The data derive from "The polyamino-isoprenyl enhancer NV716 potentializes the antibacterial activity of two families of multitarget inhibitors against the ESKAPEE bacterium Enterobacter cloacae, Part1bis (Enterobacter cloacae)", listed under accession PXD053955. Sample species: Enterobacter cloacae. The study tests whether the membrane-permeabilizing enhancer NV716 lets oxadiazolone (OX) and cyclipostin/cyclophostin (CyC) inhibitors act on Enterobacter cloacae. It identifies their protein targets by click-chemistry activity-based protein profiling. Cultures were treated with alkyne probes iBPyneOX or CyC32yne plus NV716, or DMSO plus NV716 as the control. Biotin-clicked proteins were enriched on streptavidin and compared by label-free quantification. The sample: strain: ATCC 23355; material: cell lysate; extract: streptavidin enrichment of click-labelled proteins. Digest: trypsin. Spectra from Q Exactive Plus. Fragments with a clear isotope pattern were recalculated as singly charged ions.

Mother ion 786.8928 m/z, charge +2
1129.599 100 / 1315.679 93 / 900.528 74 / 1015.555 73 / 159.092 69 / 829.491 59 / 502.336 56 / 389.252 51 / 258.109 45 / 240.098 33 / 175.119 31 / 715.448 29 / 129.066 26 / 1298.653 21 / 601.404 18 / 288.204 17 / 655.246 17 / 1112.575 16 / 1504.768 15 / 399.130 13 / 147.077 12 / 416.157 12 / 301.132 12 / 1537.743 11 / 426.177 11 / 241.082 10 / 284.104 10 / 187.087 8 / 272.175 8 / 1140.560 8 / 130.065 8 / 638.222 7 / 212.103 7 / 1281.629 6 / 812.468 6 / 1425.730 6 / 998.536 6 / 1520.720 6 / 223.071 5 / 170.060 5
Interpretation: EQWNDANNVLTIR (prob. 50%); or EQWNDANNVLTLR (prob. 50%)
The I/L forms fit the peaks equally well.
Neutral mass: 1571.771 Da
Fragment annotation, assuming the first:
1129.599	y10
1315.679	y11
900.528	y8
1015.555	y9
159.092	imm W
829.491	y7
502.336	y4
389.252	y3
258.109	b2
240.098	b2-H2O
175.119	y1
715.448	y6
1298.653	y11-NH3
601.404	y5
288.204	y2
655.246	b5-H2O
1112.575	y10-NH3
416.157	int(WND)
301.132	int(WN)
426.177	b3-H2O
241.082	b2-NH3
812.468	y7-NH3
1425.730	y12-H2O
998.536	y9-NH3